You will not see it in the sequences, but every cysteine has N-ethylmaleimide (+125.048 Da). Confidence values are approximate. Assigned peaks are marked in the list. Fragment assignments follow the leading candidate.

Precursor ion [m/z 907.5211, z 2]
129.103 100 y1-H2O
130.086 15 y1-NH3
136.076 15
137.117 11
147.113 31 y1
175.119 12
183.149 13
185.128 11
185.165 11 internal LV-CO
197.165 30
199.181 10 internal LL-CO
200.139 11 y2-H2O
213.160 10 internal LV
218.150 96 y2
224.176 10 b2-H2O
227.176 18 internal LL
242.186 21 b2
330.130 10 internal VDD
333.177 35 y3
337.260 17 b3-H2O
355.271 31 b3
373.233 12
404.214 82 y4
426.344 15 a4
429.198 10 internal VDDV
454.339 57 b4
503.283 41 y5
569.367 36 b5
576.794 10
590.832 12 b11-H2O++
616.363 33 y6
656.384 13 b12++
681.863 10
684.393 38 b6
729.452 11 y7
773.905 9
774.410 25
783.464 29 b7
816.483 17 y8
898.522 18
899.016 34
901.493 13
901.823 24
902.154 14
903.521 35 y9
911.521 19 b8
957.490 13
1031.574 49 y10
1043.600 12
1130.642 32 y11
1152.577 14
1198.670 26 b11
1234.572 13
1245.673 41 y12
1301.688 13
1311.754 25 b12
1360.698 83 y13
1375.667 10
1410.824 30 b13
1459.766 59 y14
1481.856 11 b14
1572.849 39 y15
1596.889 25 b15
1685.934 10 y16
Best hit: KLLVDDVQSSLLVADAK
ID confidence: high
Alternatives: n/a
PTMs: none
Calculated mass: 1813.0197 Da
Error: +4.4 ppm
Explained intensity: 80%

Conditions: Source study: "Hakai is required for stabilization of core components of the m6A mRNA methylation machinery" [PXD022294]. The sample material stems from Drosophila melanogaster. Peptides were generated by digestion with trypsin. How were the spectra acquired? On Q Exactive Plus, using HCD.